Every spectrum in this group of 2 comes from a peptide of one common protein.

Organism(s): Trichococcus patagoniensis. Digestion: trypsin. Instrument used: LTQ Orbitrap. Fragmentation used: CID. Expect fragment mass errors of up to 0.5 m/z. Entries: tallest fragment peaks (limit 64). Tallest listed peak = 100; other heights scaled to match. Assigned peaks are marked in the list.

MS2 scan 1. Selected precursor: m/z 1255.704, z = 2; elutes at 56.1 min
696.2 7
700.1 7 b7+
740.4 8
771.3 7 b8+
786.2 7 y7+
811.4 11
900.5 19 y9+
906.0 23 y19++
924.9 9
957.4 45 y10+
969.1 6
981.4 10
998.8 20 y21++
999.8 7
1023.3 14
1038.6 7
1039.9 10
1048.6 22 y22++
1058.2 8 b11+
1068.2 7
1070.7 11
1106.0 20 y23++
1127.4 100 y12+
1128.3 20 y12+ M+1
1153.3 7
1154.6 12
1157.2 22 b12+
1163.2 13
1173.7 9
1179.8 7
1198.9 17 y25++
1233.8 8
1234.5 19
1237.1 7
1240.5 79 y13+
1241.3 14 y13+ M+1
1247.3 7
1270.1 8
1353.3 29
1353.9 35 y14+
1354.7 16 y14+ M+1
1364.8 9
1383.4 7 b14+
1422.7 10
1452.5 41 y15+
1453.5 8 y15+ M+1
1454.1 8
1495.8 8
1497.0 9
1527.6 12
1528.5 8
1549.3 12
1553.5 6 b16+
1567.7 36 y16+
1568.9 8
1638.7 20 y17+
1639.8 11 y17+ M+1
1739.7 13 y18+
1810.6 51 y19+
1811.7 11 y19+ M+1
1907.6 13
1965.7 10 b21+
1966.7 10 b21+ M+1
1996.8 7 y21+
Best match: LADDVADATADVIIGLGGGKIIDVAK (0.99)

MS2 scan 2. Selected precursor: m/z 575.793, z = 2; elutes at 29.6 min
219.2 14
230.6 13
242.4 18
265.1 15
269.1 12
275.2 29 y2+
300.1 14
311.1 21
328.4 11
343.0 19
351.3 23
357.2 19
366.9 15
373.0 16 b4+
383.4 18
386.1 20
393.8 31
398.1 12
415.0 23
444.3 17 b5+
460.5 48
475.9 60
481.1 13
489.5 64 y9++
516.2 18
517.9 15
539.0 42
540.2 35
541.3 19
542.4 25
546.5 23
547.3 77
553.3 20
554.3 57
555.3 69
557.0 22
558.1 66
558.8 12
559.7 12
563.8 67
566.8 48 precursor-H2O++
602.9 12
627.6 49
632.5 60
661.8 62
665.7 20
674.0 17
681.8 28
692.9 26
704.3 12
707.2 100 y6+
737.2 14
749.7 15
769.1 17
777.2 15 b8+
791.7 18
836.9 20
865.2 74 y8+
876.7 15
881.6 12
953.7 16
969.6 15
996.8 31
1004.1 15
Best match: DGLSAFADVQK (0.98)

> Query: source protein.
Glycerol dehydrogenase (C8U37_10421, A0A2T5INH3).

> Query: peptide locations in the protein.
LADDVADATADVIIGLGGGKIIDVAK (75-100), DGLSAFADVQK (212-222).

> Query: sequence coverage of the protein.
A total of 37 of 362 residues (10%).